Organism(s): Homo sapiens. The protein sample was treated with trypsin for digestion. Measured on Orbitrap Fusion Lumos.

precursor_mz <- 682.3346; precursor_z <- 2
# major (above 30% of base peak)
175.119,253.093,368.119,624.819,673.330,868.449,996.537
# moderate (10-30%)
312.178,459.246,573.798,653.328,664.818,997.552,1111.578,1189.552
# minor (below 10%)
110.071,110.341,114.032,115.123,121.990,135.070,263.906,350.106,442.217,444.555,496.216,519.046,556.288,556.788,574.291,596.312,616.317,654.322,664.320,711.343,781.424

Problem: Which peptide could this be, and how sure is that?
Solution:
- DHDKSKGHFHR	99%

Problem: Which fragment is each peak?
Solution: 110.071 imm(H), 175.119 y1, 253.093 b2, 312.178 y2, 350.106 b3-H2O, 368.119 b3, 442.217 y3-NH3, 459.246 y3, 496.216 b4, 556.288 y9++, 556.788 y9++ M+1, 596.312 y4, 624.819 y10++, 653.328 y5, 673.330 parent-H2O++, 711.343 b6, 781.424 y6, 868.449 y7, 996.537 y8, 1111.578 y9, 1189.552 b10

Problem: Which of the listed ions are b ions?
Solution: b2, b3, b4, b6 and b10.